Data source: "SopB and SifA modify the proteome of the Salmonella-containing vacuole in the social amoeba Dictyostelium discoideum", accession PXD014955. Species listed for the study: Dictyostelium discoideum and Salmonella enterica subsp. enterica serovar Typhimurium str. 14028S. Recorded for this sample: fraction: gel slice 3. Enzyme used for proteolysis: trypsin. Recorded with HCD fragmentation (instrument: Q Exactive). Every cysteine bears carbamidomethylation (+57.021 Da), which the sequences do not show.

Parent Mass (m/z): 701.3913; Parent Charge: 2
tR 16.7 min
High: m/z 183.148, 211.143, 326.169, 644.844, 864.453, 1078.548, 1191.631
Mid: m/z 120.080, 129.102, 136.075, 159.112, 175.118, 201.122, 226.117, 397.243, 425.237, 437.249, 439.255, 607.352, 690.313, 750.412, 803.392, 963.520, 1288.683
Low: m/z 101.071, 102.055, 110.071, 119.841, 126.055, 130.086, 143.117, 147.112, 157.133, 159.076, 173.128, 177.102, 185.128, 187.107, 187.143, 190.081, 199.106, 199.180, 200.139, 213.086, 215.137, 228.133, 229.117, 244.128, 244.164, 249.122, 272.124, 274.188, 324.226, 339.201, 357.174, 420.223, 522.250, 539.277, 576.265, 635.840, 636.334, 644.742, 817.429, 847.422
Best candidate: IPLDVNE(+14.02)GIYVR, probability 90%
Modifications: methylation on E7 | Elemental formula: C64H104N16O19 | Share of listed intensity explained: 72% | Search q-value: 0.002 | Source protein: Major vault protein beta (mvpB, P54659) | Position in protein: 389-400 | Observed mass: 1400.768 Da | Order not shown by the fragments: G8-I9
Ion assignments:
175.118: y1
274.188: y2
437.249: y3
607.352: y5
750.412: y6
864.453: y7
963.520: y8
1078.548: y9
1191.631: y10
1288.683: y11
644.844: y11++
211.143: b2
324.226: b3
439.255: b4
420.223: y3-NH3
847.422: y7-NH3
635.840: y11-H2O++
636.334: y11-NH3++
183.148: a2
201.122: LD-CO internal
229.117: LD internal
326.169: PLD internal
357.174: VNE(+14.02) internal
425.237: PLDV internal
539.277: PLDVN internal
136.075: imm. Y